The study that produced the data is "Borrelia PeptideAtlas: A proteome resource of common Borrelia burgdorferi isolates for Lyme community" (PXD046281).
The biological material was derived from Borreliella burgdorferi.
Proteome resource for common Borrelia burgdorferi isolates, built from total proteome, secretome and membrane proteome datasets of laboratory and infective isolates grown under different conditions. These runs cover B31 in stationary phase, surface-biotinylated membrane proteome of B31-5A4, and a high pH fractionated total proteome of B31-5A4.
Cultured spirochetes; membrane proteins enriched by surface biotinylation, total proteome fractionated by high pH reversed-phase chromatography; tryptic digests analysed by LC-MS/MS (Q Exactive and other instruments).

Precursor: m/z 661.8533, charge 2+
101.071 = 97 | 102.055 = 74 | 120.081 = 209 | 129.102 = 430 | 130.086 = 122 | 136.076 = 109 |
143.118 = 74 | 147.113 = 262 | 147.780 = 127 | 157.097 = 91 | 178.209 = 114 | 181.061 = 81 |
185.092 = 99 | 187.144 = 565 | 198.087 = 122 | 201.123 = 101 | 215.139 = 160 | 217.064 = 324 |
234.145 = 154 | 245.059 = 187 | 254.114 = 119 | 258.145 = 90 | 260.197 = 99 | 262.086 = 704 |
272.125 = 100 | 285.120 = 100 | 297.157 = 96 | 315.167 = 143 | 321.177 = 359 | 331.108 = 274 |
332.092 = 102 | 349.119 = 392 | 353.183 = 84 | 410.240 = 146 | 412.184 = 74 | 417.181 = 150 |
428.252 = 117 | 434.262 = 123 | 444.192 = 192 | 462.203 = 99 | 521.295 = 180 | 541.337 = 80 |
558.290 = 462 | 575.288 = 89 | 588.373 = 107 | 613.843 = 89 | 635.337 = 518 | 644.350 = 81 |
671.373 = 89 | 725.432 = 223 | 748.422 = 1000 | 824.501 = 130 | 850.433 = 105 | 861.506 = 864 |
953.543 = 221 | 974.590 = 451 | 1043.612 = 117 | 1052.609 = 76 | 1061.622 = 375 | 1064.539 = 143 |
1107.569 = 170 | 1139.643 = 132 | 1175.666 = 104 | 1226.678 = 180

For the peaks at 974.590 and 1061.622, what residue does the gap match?
It works out to 87.032, which fits serine (S) (residue mass 87.032).

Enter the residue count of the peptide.
12 residues long.

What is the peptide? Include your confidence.
1. M[Oxidation]NSLIINSISSK [0.99]

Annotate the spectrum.
y7 (748.422); y8 (861.506); b2 (262.086); y6 (635.337); y9 (974.590); y1-H2O (129.102); b3 (349.119); y10 (1061.622); y3 (321.177); b3-H2O (331.108); y1 (147.113); b4-H2O (444.192); b2-NH3 (245.059); y5 (521.295); y2 (234.145); internal NSL (315.167); y4 (434.262); b2-CH4SO (198.087); y1-NH3 (130.086); y10-H2O (1043.612); internal NSLI (428.252); y11 (1175.666); b3-NH3 (332.092); internal SL (201.123); b3-CH4SO (285.120); b4 (462.203); internal NSL-H2O (297.157); b5 (575.288)

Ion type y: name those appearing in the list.
y1, y2, y3, y4, y5, y6, y7, y8, y9, y10 and y11.

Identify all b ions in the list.
b2, b3, b4 and b5.